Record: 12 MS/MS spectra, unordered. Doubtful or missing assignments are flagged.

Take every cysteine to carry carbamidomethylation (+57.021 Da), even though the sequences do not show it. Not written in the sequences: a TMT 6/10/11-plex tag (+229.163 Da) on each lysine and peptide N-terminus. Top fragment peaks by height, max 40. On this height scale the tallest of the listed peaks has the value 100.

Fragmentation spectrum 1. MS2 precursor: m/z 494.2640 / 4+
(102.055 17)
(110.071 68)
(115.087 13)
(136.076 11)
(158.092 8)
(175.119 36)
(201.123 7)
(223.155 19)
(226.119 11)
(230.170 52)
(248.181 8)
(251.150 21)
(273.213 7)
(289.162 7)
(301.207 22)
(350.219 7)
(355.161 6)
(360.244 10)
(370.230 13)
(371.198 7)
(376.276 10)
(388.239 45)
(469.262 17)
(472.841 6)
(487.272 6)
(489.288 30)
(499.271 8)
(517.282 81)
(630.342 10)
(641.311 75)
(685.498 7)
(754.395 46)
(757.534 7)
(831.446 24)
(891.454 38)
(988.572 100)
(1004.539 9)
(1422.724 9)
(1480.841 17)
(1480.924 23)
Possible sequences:
  ASEPQEVLHIGSAHNR (prob. 99%)
Labelled peaks: 102.055: imm(E); 110.071: imm(H); 158.092: y(1)-17; 175.119: y(1); 223.155: internal-LH-28; 226.119: internal-PQ; 230.170: tag ion; 251.150: internal-LH; 273.213: a(1); 289.162: y(2); 301.207: b(1); 350.219: internal-VLH; 355.161: internal-EPQ; 360.244: a(2); 370.230: b(2)-18; 388.239: b(2); 489.288: a(3); 499.271: b(3)-18; 517.282: b(3); 641.311: y(6); 754.395: y(7); 891.454: y(8); 1004.539: y(9)

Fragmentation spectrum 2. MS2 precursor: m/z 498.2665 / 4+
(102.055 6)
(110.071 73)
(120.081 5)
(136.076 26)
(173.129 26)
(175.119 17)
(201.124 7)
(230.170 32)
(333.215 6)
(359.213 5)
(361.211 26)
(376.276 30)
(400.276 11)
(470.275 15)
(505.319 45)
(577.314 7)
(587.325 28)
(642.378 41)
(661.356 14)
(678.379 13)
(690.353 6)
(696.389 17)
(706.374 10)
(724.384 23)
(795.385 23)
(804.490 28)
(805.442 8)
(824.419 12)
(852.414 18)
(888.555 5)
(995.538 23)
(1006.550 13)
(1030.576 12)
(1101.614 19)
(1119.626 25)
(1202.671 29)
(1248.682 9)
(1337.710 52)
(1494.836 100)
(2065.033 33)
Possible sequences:
  ELN[Deamidated]HM[Oxidation]LSDTGNRK (prob. 98%)
Labelled peaks: 102.055: imm(E); 110.071: imm(H); 230.170: tag ion; 359.213: b(1); 376.276: y(1); 587.325: b(3); 696.389: a(4); 706.374: b(4)-18; 724.384: b(4); 804.490: y(5); 1006.550: y(7); 1101.614: y(8)-18; 1119.626: y(8); 1202.671: y(9)-64

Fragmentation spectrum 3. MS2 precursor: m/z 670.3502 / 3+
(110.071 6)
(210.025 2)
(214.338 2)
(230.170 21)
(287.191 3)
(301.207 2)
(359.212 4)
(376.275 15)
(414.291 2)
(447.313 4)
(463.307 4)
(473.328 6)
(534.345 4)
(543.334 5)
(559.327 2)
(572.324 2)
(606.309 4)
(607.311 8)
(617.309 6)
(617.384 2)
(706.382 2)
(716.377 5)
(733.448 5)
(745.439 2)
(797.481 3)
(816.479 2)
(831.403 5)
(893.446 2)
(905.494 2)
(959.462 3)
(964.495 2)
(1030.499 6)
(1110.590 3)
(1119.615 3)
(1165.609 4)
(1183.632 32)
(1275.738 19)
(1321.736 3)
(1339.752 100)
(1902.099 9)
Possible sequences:
  DSANVDQAVAGAM[Oxidation]ASK (prob. 99%)
Labelled peaks: 230.170: tag ion; 376.275: y(1); 463.307: y(2); 534.345: y(3); 617.309: b(4); 617.384: y(4)-64; 716.377: b(5); 745.439: y(6)-64; 816.479: y(7)-64; 831.403: b(6); 959.462: b(7); 1030.499: b(8)

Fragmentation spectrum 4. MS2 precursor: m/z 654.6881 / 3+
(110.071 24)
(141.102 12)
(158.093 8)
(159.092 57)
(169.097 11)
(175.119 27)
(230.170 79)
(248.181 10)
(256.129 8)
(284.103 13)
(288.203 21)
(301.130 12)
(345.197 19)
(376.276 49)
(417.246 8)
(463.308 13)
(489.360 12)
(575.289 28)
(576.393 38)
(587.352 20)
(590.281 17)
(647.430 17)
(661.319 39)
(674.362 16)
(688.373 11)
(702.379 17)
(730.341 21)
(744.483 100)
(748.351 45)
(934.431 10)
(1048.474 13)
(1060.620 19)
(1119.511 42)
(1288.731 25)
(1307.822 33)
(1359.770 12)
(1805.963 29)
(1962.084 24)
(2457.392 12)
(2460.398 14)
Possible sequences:
  N[Deamidated]NMASWNAVPASIK (prob. 95%)
Labelled peaks: 141.102: internal-PA-28; 159.092: imm(W); 169.097: internal-PA; 230.170: tag ion; 256.129: internal-PAS; 301.130: internal-WN; 345.197: b(1); 376.276: y(1); 489.360: y(2); 576.393: y(3); 590.281: b(3); 647.430: y(4); 661.319: b(4); 730.341: b(5)-18; 744.483: y(5); 748.351: b(5); 934.431: b(6); 1048.474: b(7); 1119.511: b(8)

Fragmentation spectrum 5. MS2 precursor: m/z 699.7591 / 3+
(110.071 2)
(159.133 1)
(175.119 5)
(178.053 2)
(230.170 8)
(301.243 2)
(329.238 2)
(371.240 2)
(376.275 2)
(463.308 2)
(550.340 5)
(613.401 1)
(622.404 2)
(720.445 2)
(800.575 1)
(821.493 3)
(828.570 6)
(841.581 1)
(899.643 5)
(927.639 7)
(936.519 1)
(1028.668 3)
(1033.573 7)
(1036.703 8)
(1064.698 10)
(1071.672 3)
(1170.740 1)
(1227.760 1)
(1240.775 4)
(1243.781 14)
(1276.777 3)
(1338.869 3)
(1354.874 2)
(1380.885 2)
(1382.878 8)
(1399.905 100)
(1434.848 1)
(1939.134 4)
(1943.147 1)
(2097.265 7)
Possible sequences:
  LKQVHPDTGISSK (prob. 99%)
Labelled peaks: 110.071: imm(H); 230.170: tag ion; 376.275: y(1); 463.308: y(2); 550.340: y(3); 720.445: y(5); 800.575: a(3); 821.493: y(6); 828.570: b(3); 899.643: a(4); 927.639: b(4); 936.519: y(7); 1033.573: y(8); 1036.703: a(5); 1064.698: b(5); 1276.777: b(7); 1434.848: b(9); 2097.265: p

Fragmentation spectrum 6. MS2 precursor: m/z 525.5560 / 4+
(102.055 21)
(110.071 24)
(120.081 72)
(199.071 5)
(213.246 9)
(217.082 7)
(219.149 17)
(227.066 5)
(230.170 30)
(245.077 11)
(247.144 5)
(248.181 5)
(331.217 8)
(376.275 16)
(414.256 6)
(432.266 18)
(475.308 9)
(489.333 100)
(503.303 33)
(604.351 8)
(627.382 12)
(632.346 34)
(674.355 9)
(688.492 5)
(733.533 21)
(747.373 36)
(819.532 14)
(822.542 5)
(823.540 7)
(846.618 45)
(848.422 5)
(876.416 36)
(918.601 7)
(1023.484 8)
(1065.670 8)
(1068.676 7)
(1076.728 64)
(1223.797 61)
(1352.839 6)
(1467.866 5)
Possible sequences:
  TTAEN[Deamidated]EFVMLKK (prob. 99%)
Labelled peaks: 102.055: imm(E); 120.081: imm(F); 217.082: internal-EN[Deamidated]-28; 219.149: internal-FV-28; 227.066: internal-EN[Deamidated]-18; 230.170: tag ion; 245.077: internal-EN[Deamidated]; 247.144: internal-FV; 331.217: b(1); 376.275: y(1); 414.256: b(2)-18; 432.266: b(2); 475.308: a(3); 489.333: y(4)(2+); 503.303: b(3); 604.351: a(4); 632.346: b(4); 733.533: y(2); 747.373: b(5); 846.618: y(3); 848.422: a(6); 876.416: b(6); 1023.484: b(7); 1076.728: y(5); 1223.797: y(6); 1352.839: y(7); 1467.866: y(8)

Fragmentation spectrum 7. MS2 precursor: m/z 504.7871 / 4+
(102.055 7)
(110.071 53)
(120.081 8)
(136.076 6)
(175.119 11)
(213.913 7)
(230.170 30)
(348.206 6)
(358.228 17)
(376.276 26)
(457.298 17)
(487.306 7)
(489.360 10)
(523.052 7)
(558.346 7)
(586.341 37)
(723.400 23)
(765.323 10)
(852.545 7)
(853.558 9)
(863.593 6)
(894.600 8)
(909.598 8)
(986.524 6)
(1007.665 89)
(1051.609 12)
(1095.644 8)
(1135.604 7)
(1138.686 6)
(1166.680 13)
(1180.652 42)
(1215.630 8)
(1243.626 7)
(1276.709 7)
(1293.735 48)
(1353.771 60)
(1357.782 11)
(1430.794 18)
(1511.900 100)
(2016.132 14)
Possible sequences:
  QVEHLEQQVGQLK and a sodium ion in place of a proton (+21.982 Da), position not fixed by the fragments (prob. 90%)
Labelled peaks: 102.055: imm(E); 110.071: imm(H); 230.170: tag ion; 358.228: b(1); 376.276: y(1); 457.298: b(2); 489.360: y(2); 558.346: a(3); 586.341: b(3); 723.400: b(4); 1180.652: y(8); 1215.630: a(8); 1243.626: b(8); 1276.709: y(9)-17; 1293.735: y(9); 1430.794: y(10); 2016.132: p

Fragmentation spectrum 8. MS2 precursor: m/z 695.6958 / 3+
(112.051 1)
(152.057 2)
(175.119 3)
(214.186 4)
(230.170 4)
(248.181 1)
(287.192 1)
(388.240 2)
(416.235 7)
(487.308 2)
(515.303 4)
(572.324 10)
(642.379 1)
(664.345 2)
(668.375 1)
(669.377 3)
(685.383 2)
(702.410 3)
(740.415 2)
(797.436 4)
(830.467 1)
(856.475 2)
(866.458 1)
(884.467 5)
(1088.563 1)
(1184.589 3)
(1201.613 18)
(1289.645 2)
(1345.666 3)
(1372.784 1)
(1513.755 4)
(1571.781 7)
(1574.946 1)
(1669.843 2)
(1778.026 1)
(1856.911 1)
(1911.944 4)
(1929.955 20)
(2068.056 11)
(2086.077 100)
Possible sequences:
  VEGEAVICNSPSSIPVTP (prob. 60%)
  GEVPGGSAHYGGPSPEK isolated at M+1 (prob. 15%)
Labelled peaks (top candidate): 230.170: tag ion; 487.308: a(3); 515.303: b(3); 797.436: y(8); 866.458: y(9)-18; 884.467: y(9); 1184.589: b(9)-17; 1201.613: b(9)

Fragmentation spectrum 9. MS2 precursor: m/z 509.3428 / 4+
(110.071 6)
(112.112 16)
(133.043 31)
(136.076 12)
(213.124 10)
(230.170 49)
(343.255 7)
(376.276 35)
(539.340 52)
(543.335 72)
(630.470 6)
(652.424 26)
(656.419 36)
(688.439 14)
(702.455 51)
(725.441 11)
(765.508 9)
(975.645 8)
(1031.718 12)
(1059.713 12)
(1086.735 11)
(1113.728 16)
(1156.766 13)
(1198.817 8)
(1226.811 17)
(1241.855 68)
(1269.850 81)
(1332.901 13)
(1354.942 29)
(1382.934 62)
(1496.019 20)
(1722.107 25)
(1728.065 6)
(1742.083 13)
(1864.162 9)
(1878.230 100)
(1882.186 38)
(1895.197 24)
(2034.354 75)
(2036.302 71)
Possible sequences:
  KDKPLIIYK (prob. 99%)
Labelled peaks: 136.076: imm(Y); 230.170: tag ion; 376.276: y(1); 539.340: y(2); 652.424: y(3); 702.455: b(2); 765.508: y(4); 975.645: y(6); 1031.718: a(3); 1059.713: b(3); 1156.766: b(4); 1241.855: a(5); 1269.850: b(5); 1332.901: y(7); 1354.942: a(6); 1382.934: b(6); 1496.019: b(7); 2034.354: p

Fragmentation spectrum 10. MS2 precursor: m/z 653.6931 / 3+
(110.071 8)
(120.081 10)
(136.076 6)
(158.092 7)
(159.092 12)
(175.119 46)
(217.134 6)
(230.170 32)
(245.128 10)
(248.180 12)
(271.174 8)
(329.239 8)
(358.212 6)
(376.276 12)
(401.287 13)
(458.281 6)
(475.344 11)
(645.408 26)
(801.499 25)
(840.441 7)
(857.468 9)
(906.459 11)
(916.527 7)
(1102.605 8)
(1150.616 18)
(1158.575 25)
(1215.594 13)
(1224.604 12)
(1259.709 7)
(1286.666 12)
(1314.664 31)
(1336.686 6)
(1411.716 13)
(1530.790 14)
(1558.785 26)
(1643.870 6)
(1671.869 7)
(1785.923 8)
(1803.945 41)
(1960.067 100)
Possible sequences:
  VENERWDGVPFILR (prob. 99%)
Labelled peaks: 120.081: imm(F); 158.092: y(1)-17; 159.092: imm(W); 175.119: y(1); 217.134: internal-PF-28; 230.170: tag ion; 245.128: internal-PF; 271.174: y(2)-17; 329.239: b(1); 358.212: internal-PFI; 401.287: y(3); 458.281: b(2); 645.408: y(5); 801.499: y(7); 840.441: b(5)-17; 857.468: b(5); 916.527: y(8); 1102.605: y(9); 1158.575: b(7); 1215.594: b(8); 1286.666: a(9); 1314.664: b(9); 1411.716: b(10); 1530.790: a(11); 1558.785: b(11); 1643.870: a(12); 1671.869: b(12)

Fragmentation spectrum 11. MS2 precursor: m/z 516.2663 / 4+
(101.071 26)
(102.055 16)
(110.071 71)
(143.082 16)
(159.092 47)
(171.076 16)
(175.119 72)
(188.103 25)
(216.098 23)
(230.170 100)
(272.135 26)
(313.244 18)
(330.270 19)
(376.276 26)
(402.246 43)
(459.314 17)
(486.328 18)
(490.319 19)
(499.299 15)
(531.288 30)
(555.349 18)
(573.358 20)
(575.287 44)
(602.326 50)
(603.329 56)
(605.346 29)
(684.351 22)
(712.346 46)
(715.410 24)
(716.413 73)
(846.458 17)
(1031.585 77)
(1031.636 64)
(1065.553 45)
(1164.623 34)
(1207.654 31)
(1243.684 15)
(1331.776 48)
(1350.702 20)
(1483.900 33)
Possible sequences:
  SEEHWVHESGRPVQR (prob. 99%)
Labelled peaks: 101.071: imm(Q); 102.055: imm(E); 110.071: imm(H); 159.092: imm(W); 175.119: y(1); 230.170: tag ion; 402.246: y(3); 499.299: y(4); 575.287: b(3); 684.351: a(4); 712.346: b(4); 1065.553: y(9); 1164.623: y(10); 1350.702: y(11)

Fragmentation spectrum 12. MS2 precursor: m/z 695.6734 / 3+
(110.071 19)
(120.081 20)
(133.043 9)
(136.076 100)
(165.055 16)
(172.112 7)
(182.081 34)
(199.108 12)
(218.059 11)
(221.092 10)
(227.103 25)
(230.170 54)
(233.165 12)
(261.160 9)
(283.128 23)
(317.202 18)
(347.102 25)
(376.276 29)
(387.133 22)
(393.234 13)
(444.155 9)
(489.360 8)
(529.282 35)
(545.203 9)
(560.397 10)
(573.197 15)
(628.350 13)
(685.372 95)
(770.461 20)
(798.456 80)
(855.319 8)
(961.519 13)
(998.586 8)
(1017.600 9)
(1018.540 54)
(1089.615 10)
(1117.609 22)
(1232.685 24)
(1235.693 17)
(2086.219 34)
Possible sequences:
  SPDVGLYGVIPECGETY (prob. 99%)
Labelled peaks: 133.043: imm(C(cam)); 136.076: imm(Y); 182.081: y(1); 199.108: internal-PE-28; 218.059: internal-CG; 221.092: internal-YG; 227.103: internal-PE; 230.170: tag ion; 283.128: y(2); 317.202: b(1); 347.102: internal-ECG; 387.133: internal-PEC; 444.155: internal-PECG; 529.282: b(3); 573.197: internal-PECGE; 628.350: b(4); 685.372: b(5); 770.461: a(6); 798.456: b(6); 855.319: y(7); 961.519: b(7); 1018.540: b(8); 1089.615: a(9); 1117.609: b(9)

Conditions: The sample was prepared from Homo sapiens. Proteins were cut into peptides with trypsin. Note that the instrument was Q Exactive HF-X. Note that fragments of known charge are reported as if singly charged.